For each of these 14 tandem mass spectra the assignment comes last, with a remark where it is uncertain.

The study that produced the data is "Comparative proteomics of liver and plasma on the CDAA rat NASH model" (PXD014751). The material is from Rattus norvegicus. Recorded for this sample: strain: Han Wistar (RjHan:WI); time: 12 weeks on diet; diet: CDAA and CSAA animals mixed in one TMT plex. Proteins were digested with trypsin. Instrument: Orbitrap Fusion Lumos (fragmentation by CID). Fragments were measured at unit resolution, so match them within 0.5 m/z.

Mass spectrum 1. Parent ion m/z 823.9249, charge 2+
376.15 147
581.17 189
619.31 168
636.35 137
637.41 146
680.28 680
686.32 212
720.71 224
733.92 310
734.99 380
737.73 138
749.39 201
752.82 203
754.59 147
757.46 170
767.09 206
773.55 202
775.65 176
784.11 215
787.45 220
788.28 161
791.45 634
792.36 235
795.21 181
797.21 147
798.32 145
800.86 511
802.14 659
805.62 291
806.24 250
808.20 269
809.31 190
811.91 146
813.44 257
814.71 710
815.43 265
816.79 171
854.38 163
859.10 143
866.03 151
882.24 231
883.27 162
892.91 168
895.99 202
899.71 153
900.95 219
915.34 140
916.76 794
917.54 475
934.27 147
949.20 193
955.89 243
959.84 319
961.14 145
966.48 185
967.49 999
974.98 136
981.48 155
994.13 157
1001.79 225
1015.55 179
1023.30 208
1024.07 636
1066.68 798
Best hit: none found

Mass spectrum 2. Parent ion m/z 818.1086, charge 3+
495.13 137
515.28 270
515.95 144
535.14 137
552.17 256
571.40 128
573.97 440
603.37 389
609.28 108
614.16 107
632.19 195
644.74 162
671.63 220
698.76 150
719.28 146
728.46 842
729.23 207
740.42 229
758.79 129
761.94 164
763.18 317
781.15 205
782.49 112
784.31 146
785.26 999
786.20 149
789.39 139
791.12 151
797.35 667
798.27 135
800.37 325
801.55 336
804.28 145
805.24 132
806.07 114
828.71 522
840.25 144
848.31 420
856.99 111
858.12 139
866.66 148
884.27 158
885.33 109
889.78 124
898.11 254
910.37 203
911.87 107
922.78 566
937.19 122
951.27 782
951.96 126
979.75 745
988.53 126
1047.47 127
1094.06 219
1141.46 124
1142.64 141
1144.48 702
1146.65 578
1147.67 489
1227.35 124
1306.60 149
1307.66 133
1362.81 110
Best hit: (tmt)-FILPPSYVPVILSGMGGPMTF
How sure: 90%
Formula: C115[13C]4H183N22[15N]O28S2 | Calculated monoisotopic mass: 2451.3149 Da
Labelled peaks:
ion	m/z
y4	495.13
y5	552.17
b8²⁺	573.97
b3	603.37
y6	609.28
b11²⁺	728.46
y7	740.42
b12²⁺	785.26
y8	797.35
y8 isotope	798.27
b13²⁺	828.71
b14²⁺	856.99
y9	884.27
y9 isotope	885.33
b15²⁺	922.78
b16²⁺	951.27
b17²⁺	979.75
b19²⁺	1094.06
b20²⁺	1144.48
b8	1146.65
b8 isotope	1147.67
y13	1306.60
y13 isotope	1307.66

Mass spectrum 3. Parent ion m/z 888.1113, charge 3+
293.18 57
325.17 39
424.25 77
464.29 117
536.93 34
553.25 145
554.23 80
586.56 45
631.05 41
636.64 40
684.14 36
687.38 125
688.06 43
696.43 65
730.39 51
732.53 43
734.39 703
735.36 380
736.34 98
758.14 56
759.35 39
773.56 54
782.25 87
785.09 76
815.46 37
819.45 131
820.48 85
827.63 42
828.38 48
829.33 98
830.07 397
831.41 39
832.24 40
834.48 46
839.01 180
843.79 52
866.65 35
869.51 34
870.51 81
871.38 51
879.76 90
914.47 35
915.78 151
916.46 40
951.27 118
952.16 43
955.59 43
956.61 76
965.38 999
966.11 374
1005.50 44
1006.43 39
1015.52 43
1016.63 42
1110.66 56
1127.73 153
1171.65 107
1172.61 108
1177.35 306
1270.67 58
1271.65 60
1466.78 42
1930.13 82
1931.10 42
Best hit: (tmt)-AYPEEPVGVVC(cam)QVDGVPQVVEY
How sure: 90%
Formula: C117[13C]4H185N26[15N]O38S | Calculated monoisotopic mass: 2661.3199 Da | Protein: UDP-N-acetylhexosamine pyrophosphorylase-like protein 1 (Uap1l1, B5DEH4) | Taxon: Rattus norvegicus
Labelled peaks:
ion	m/z
y2-H2O	293.18
b2	464.29
y6	734.39
y6 isotope	735.36
b5	819.45
b5 isotope	820.48
b13²⁺	829.33
b15²⁺	915.78
b6	916.46
b16²⁺	965.38
y9	1005.50
b7	1015.52
b9	1171.65
y21-H2O²⁺	1172.61
b10	1270.67

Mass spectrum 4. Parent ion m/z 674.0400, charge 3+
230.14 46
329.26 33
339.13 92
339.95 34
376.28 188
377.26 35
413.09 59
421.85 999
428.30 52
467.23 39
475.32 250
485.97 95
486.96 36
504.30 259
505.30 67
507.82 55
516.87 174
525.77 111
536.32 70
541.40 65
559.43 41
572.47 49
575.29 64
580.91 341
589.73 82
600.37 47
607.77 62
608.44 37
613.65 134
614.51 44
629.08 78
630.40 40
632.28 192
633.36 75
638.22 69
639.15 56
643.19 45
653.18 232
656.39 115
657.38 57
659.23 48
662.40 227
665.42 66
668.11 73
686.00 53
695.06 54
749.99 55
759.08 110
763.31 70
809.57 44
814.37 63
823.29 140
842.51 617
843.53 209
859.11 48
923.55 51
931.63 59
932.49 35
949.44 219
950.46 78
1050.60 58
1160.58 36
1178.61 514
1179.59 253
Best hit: (tmt)-IEQYN(deam)ATQPLQQK(tmt)
How sure: 95%
Formula: C84[13C]8H148N20[15N]2O28 | Calculated monoisotopic mass: 2019.1043 Da
Labelled peaks:
ion	m/z
y1	376.28
y1 isotope	377.26
y5²⁺	421.85
b6²⁺	475.32
y6²⁺	485.97
y2	504.30
y2 isotope	505.30
b7-H2O²⁺	516.87
b7²⁺	525.77
y7²⁺	536.32
b8-H2O²⁺	580.91
b8²⁺	589.73
b3	600.37
y3	632.28
y3 isotope	633.36
b11²⁺	759.08
b4	763.31
b12²⁺	823.29
y5	842.51
y5 isotope	843.53
b6	949.44
b6 isotope	950.46
b7	1050.60
b8-H2O	1160.58
b8	1178.61
b8 isotope	1179.59

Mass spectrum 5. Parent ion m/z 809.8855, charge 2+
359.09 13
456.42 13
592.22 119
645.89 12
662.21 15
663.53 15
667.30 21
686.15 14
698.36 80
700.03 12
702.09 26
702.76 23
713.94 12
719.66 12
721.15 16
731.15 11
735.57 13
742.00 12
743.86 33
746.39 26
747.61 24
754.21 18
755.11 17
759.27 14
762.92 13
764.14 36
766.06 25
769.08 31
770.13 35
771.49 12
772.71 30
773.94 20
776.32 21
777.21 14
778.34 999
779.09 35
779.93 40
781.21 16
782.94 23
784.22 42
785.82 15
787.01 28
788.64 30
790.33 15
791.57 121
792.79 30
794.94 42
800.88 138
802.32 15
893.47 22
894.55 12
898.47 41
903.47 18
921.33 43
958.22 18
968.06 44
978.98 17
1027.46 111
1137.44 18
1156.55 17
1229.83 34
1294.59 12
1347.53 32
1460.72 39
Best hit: (tmt)-C(cam)SDESLPQNSPR
How sure: 99%
Formula: C62[13C]4H108N19[15N]O25S | Calculated monoisotopic mass: 1617.7620 Da | Protein: Integrin beta-3 (Itgb3, Q8R2H2) | Taxon: Rattus norvegicus
Labelled peaks:
ion	m/z
b3	592.22
y6	698.36
p-H2O²⁺	800.88
a6	893.47
y8	898.47
b6	921.33
y9	1027.46
b10	1347.53

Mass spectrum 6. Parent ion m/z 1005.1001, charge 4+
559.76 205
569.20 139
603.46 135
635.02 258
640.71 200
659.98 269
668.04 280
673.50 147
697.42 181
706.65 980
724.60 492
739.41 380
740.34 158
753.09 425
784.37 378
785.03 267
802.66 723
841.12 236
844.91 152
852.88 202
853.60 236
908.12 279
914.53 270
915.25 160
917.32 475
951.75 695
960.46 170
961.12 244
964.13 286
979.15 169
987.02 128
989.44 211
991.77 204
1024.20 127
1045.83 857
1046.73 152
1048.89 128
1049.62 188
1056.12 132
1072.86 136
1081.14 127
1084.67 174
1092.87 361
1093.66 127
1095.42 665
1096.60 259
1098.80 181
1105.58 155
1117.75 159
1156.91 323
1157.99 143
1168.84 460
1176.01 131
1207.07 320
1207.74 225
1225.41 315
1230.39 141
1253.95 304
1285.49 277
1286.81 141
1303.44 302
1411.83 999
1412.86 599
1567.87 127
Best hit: (tmt)-VLGK(tmt)YVSLEGVTQSVAVFLGVPFAK(tmt)PPLGSLR at M+1
How sure: 98%
Formula: C181[13C]12H314N41[15N]3O47 | Calculated monoisotopic mass: 4015.3847 Da | Protein: Liver carboxylesterase 1F (Ces1f, Q64573) | Taxon: Rattus norvegicus
Labelled peaks:
ion	m/z
b7²⁺	603.46
b8²⁺	659.98
y11²⁺	706.65
b9²⁺	724.60
y7	739.41
y7 isotope	740.34
b10²⁺	753.09
b11²⁺	802.66
y14²⁺	841.12
y15²⁺	914.53
b13²⁺	917.32
y16²⁺	964.13
b16²⁺	1045.83
y18²⁺	1049.62
y19²⁺	1092.87
b17²⁺	1095.42
y20²⁺	1156.91
b18²⁺	1168.84
y21²⁺	1207.07
b19²⁺	1225.41
y31³⁺	1230.39
b20²⁺	1253.95
y23²⁺	1285.49
b21²⁺	1303.44
y11	1411.83
y11 isotope	1412.86
y13	1567.87

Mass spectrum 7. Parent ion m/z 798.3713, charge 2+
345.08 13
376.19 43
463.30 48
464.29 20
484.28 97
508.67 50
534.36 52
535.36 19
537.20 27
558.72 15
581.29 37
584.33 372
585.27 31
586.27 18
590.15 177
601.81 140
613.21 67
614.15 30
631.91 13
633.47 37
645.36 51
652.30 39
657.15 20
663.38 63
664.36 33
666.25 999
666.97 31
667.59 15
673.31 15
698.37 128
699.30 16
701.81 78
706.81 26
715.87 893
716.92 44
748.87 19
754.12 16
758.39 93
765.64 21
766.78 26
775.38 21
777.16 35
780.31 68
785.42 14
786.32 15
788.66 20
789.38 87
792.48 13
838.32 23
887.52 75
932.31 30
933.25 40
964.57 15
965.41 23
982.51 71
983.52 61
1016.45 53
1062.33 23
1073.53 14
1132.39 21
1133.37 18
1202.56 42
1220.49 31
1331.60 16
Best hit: (tmt)-DYHIEEGEEVF
How sure: 99%
Formula: C69[13C]4H103N14[15N]O25 | Calculated monoisotopic mass: 1594.7354 Da | Protein: 3-hydroxyanthranilate 3,4-dioxygenase (Haao, P46953) | Taxon: Rattus norvegicus
Labelled peaks:
ion	m/z
y3-H2O	376.19
b8²⁺	601.81
b3	645.36
b9²⁺	666.25
b10²⁺	715.87
b4	758.39
p-H2O²⁺	789.38
y7	838.32
b5	887.52
b6	1016.45
b7	1073.53
b8	1202.56
b9	1331.60

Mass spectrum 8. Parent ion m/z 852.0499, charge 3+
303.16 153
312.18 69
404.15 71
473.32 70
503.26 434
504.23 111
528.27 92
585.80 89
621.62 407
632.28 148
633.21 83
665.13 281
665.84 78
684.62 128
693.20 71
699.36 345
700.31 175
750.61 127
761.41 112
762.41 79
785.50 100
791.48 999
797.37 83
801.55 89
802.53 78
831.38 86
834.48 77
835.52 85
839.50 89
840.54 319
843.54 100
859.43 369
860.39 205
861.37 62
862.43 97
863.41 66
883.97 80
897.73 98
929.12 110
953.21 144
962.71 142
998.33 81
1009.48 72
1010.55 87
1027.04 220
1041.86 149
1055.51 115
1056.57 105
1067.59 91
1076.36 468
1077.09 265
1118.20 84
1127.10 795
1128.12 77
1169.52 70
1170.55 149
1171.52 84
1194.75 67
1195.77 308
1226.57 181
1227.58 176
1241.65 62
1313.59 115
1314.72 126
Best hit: (tmt)-DSAPVC(cam)PVDASGC(cam)FTEEVTHF
How sure: 99%
Formula: C107[13C]4H165N26[15N]O38S2 | Calculated monoisotopic mass: 2553.1355 Da | Protein: Isoleucine--tRNA ligase, cytoplasmic (Iars1, F1LS86) | Taxon: Rattus norvegicus
Labelled peaks:
ion	m/z
y2	303.16
y3	404.15
y4 or b3	503.26
b10²⁺	621.62
y5	632.28
b11²⁺	665.13
b5	699.36
b5 isotope	700.31
y13²⁺	750.61
y6	761.41
a6	831.38
y15-H2O²⁺	839.50
b6	859.43
b6 isotope	860.39
y7	862.43
y7 isotope	863.41
b15²⁺	897.73
y8	1009.48
b8	1055.51
b18²⁺	1076.36
y9	1169.52
b9	1170.55
b9 isotope	1171.52
y10	1226.57
y10 isotope	1227.58
b10	1241.65
y11	1313.59

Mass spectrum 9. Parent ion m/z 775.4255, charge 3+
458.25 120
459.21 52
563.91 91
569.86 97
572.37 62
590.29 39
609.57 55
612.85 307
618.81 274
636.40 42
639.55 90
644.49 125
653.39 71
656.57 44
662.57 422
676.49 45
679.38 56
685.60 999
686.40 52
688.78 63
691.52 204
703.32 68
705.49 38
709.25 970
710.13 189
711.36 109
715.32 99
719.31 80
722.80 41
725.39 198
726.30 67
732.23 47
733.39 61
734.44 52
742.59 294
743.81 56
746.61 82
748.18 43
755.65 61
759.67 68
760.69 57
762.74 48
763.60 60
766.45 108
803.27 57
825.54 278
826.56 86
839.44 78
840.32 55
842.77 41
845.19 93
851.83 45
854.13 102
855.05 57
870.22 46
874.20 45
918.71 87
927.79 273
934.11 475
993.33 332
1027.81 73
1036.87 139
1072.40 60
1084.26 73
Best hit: (tmt)-HK(tmt)DIILVVDNTFMSAY
How sure: 99%
Formula: C101[13C]8H172N22[15N]2O29S | Calculated monoisotopic mass: 2323.2652 Da | Protein: Cystathionine gamma-lyase (Cth, P18757) | Taxon: Rattus norvegicus
Labelled peaks:
ion	m/z
b11³⁺	569.86
b12³⁺	618.81
b7²⁺	639.55
b13³⁺	662.57
b14³⁺	691.52
b15³⁺	715.32
y6	719.31
b9²⁺	746.61
b3	839.44
b3 isotope	840.32
b11-H2O²⁺	845.19
b11²⁺	854.13
b12-H2O²⁺	918.71
b12²⁺	927.79
b13²⁺	993.33
b14²⁺	1036.87

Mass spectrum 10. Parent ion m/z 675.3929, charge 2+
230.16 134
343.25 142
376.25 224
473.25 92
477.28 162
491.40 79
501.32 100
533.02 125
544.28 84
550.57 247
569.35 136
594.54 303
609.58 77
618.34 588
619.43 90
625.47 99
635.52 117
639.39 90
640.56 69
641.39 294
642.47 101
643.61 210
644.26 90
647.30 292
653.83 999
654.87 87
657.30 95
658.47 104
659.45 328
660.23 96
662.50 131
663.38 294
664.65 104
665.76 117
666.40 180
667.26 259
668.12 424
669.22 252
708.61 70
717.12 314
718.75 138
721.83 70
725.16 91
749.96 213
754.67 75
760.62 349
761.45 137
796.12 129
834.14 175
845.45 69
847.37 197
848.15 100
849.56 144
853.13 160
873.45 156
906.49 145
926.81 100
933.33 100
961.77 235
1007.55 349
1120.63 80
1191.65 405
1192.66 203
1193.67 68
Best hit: (tmt)-ITGWGETK(tmt)
How sure: 99%
Formula: C56[13C]8H102N12[15N]2O17 | Calculated monoisotopic mass: 1348.7756 Da | Protein: Plasminogen (Plg, Q01177) | Taxon: Rattus norvegicus
Labelled peaks:
ion	m/z
b1	343.25
y1	376.25
a3	473.25
y2	477.28
b3	501.32
y4	663.38
p-H2O²⁺	666.40
a6	845.45
y5	849.56
b6	873.45
y6	906.49
y7	1007.55

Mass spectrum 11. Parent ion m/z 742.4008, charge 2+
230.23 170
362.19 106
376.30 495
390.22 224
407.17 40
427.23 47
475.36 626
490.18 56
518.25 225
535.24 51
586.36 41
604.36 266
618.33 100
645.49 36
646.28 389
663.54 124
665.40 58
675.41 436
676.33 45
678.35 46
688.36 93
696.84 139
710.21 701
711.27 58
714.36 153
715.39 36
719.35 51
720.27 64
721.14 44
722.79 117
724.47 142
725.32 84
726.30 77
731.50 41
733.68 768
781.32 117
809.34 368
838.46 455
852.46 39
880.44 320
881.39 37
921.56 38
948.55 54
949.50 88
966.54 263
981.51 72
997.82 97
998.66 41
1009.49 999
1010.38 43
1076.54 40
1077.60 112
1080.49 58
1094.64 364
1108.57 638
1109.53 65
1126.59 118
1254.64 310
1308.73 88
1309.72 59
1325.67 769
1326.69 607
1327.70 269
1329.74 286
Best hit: (tmt)-C(cam)QQYAEVK(tmt)
How sure: 99%
Formula: C59[13C]8H108N14[15N]2O19S | Calculated monoisotopic mass: 1482.7906 Da | Protein: ER membrane protein complex subunit 2 (Emc2, B0BNG0) | Taxon: Rattus norvegicus
Labelled peaks:
ion	m/z
a1	362.19
y1	376.30
b1	390.22
y2	475.36
a2	490.18
b2	518.25
y3-H2O	586.36
y3	604.36
a3	618.33
b3	646.28
y4	675.41
y4 isotope	676.33
p-H2O²⁺	733.68
b4	809.34
y5	838.46
a5	852.46
b5	880.44
b5 isotope	881.39
y6-H2O	948.55
y6-NH3	949.50
y6	966.54
a6	981.51
b6	1009.49
b6 isotope	1010.38
y7-H2O	1076.54
y7-NH3	1077.60
a7	1080.49
y7	1094.64
b7	1108.57
b7 isotope	1109.53

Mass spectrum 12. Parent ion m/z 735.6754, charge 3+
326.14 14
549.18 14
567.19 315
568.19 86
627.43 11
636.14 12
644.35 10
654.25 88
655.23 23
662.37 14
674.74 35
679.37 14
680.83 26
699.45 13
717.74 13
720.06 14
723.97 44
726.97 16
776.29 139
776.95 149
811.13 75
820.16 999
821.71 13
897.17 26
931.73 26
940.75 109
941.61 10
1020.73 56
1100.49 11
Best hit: (tmt)-DQELYFFHELSPGSC(cam)F
How sure: 90%
Formula: C99[13C]4H142N21[15N]O30S | Calculated monoisotopic mass: 2204.0087 Da
Labelled peaks:
ion	m/z
y5	567.19
y5 isotope	568.19
y6	654.25
y6 isotope	655.23
b10²⁺	776.29
b11-H2O²⁺	811.13
b11²⁺	820.16
b13²⁺	897.17
b14-H2O²⁺	931.73
b14²⁺	940.75
b15²⁺	1020.73

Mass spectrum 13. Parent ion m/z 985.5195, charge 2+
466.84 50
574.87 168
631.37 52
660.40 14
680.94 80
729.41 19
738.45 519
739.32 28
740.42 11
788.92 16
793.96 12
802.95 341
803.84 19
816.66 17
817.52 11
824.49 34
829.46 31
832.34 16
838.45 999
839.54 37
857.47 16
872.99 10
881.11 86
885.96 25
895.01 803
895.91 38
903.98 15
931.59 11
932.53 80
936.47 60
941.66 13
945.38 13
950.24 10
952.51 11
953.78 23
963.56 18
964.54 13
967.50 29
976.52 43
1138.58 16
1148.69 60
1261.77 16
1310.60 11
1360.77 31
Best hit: (tmt)-ETK(tmt)DTDIVDEAIY
How sure: 99%
Formula: C81[13C]8H142N16[15N]2O31 | Calculated monoisotopic mass: 1969.0297 Da
Labelled peaks:
ion	m/z
b6²⁺	574.87
b7²⁺	631.37
b8²⁺	680.94
b9²⁺	738.45
b10²⁺	802.95
b11²⁺	838.45
b12²⁺	895.01
b4	932.53
p-H2O²⁺	976.52
b6	1148.69
b8	1360.77

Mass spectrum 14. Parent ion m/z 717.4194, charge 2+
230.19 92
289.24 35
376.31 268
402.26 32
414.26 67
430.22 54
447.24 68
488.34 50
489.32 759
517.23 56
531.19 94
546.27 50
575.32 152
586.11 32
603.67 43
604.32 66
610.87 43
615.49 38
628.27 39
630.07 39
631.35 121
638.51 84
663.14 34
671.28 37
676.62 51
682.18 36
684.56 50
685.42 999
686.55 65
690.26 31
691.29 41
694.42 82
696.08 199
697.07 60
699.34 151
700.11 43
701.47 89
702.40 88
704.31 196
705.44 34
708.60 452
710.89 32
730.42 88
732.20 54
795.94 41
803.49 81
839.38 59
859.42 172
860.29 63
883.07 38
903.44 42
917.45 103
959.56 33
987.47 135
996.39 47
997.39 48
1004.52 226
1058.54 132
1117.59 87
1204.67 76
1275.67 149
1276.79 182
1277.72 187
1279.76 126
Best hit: (tmt)-SLSNVEQAK(tmt)
How sure: 99%
Formula: C56[13C]8H110N14[15N]2O20 | Calculated monoisotopic mass: 1432.8291 Da | Protein: Cytochrome P450 2A2 (Cyp2a2, P15149) | Taxon: Rattus norvegicus
Labelled peaks:
ion	m/z
a1	289.24
y1	376.31
y2	447.24
a3	489.32
b3	517.23
y3	575.32
b4	631.35
y4	704.31
y4 isotope	705.44
p-H2O²⁺	708.60
b5	730.42
y5	803.49
b6	859.42
b6 isotope	860.29
y6	917.45
a7	959.56
b7	987.47
y7	1004.52
b8	1058.54
y8	1117.59